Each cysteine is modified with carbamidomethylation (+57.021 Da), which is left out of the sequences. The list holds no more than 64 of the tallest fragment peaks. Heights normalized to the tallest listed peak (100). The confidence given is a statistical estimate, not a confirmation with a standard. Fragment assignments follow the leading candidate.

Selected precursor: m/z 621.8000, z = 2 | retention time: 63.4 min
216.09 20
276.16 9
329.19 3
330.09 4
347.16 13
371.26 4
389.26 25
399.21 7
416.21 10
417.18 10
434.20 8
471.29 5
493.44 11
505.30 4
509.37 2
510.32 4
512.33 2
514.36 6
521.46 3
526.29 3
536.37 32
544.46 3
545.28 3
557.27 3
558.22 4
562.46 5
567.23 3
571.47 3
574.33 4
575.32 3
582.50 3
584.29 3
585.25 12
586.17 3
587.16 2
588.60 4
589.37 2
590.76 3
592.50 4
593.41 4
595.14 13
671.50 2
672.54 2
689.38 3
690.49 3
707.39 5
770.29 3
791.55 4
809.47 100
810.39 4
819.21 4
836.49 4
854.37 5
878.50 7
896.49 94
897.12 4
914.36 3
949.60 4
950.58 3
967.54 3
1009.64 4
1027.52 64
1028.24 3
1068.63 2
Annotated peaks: 276.16 = y2 | 389.26 = y3 | 536.37 = y4 | 809.47 = y6 | 896.49 = y7 | 1027.52 = y8 | 216.09 = b2 | 347.16 = b3 | 434.20 = b4 | 707.39 = b6 | 854.37 = b7 | 967.54 = b8 | 1068.63 = b9 | 371.26 = y3-H2O | 878.50 = y7-H2O | 329.19 = b3-H2O | 330.09 = b3-NH3 | 416.21 = b4-H2O | 417.18 = b4-NH3 | 689.38 = b6-H2O | 810.39 = y6 M+1
Likeliest peptide: TNMSWSFLTR
Conf.: confident, 99%
Modifications: none; Calculated mass: 1241.5863 Da; Precursor mass error: -0.7 ppm; Backbone bonds with an ion: 7 of 9; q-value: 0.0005; Precursor neutral mass: 1241.585 Da; Order not shown by the fragments: T1-N2, W5-S6

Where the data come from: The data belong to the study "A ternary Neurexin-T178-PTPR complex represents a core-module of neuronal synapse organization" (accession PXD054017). The study's record names Mus musculus and Rattus norvegicus. Experimental condition: material: brain membrane fraction; treatment: affinity purification with anti-NXPH3; method: Orbitrap Elite, CID top10. The sample was digested using trypsin. Fragmented by CID. Expect fragment mass errors of up to 0.5 m/z.